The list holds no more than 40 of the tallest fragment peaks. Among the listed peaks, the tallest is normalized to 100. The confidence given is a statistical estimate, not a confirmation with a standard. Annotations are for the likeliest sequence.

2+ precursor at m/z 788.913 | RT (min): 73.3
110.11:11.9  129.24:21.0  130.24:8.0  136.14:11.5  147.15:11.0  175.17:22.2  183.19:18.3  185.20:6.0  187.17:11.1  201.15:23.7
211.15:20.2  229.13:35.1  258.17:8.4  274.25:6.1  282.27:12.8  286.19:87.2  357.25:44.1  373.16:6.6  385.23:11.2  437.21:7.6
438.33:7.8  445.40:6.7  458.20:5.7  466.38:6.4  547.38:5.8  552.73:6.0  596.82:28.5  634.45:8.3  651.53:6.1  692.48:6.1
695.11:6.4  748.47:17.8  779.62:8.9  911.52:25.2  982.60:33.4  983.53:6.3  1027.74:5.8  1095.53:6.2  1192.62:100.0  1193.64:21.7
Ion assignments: y1 +R 175.17, y2 +V 274.25, y4 +LC[+57.0215] 547.38, y5 +S 634.45, y6 +N 748.47, y7 +Y 911.52, y8 +A 982.60, y9 +L 1095.53, y10 +P 1192.62, y10++ 596.82, b2 +VE 229.13, b3 +G 286.19, b4 +V 385.23, b2-H2O 211.15, a2 201.15, a3 258.17, a4 357.25, imm. Y 136.14, y8 13C 983.53, y10 13C 1193.64
Match: VEGVPLAYNSLC[+57.0215]VR
Certainty: 99%
Next best: none
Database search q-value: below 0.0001
Protein: Putative DNA-directed RNA polymerase beta subunit 5 (SPN3US_0241, G5DEY4)
Protein positions: 1296-1309
Order taken from the database: V1-E2, L11-C12

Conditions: Origin (species): Salmonella phage SPN3US. Recorded for this sample: material: cells; medium: M9CA medium with glucose. Proteolytic enzyme: trypsin. Run on Orbitrap Fusion Lumos. Fragments were measured at unit resolution, so match them within 0.5 m/z.